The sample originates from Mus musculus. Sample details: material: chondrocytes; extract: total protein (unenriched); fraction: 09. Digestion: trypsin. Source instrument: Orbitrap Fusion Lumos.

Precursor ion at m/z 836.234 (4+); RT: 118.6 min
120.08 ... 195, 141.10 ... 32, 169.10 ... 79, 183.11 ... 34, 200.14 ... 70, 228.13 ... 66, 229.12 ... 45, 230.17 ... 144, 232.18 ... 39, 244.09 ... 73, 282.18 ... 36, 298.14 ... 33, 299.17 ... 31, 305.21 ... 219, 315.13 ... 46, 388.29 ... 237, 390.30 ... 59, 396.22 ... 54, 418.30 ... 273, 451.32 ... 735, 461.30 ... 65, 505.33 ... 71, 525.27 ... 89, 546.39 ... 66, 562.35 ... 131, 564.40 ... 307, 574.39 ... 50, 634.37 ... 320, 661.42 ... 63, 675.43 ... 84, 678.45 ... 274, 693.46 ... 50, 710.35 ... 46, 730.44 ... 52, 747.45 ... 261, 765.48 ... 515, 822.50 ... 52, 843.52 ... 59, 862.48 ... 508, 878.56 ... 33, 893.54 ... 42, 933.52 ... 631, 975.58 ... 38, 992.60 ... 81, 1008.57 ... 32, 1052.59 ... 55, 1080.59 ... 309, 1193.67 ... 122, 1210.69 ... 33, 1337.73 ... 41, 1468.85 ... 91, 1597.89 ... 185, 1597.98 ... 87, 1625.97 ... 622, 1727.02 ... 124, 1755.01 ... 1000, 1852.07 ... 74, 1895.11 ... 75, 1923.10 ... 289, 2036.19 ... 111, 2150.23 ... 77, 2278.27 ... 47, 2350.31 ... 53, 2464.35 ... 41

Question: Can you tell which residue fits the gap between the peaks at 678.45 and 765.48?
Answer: The step is 87.03; serine (S) has residue mass 87.03 and matches it.

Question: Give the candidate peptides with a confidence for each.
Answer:
1. [TMTpro]-ISELDAFLK[TMTpro]EPALNEANLSNLK[TMTpro] | 0.99

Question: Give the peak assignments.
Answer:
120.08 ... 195 immonium F, 141.10 ... 32 int(PA-28), 169.10 ... 79 int(PA), 183.11 ... 34 none, 200.14 ... 70 int(LN-28), 228.13 ... 66 int(LN), 229.12 ... 45 int(LD), 230.17 ... 144 none, 232.18 ... 39 none, 244.09 ... 73 int(NE), 282.18 ... 36 int(PAL), 298.14 ... 33 int(EPA), 299.17 ... 31 int(ALN), 305.21 ... 219 tag ion, 315.13 ... 46 int(NEA), 388.29 ... 237 none, 390.30 ... 59 a1, 396.22 ... 54 int(PALN), 418.30 ... 273 b1, 451.32 ... 735 y1, 461.30 ... 65 none, 505.33 ... 71 b2, 525.27 ... 89 int(PALNE), 546.39 ... 66 y2-18, 562.35 ... 131 int(K[TMTpro]E), 564.40 ... 307 y2, 574.39 ... 50 none, 634.37 ... 320 b3, 661.42 ... 63 y3-17, 675.43 ... 84 int(LK[TMTpro]E), 678.45 ... 274 y3, 693.46 ... 50 int(FLK[TMTpro]), 710.35 ... 46 none, 730.44 ... 52 int(K[TMTpro]EPA), 747.45 ... 261 b4, 765.48 ... 515 y4, 822.50 ... 52 int(FLK[TMTpro]E), 843.52 ... 59 none, 862.48 ... 508 b5, 878.56 ... 33 y5, 893.54 ... 42 none, 933.52 ... 631 b6, 975.58 ... 38 y6-17, 992.60 ... 81 y6, 1008.57 ... 32 none, 1052.59 ... 55 a7, 1080.59 ... 309 b7, 1193.67 ... 122 b8, 1210.69 ... 33 none, 1337.73 ... 41 none, 1468.85 ... 91 none, 1597.89 ... 185 none, 1597.98 ... 87 a9, 1625.97 ... 622 b9, 1727.02 ... 124 a10, 1755.01 ... 1000 b10, 1852.07 ... 74 b11, 1895.11 ... 75 a12, 1923.10 ... 289 b12, 2036.19 ... 111 b13, 2150.23 ... 77 b14, 2278.27 ... 47 none, 2350.31 ... 53 b16, 2464.35 ... 41 b17

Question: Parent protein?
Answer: Proteasome activator complex subunit 1 (Psme1, P97371), residues 37 to 58.

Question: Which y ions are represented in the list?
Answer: y1, y2, y3, y4, y5 and y6.

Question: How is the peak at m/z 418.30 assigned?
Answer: For m/z 418.30, the assignment is b1: the first residue (I), charge 1+.

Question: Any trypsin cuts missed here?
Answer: Cleavage was missed after K9, for a total of 1.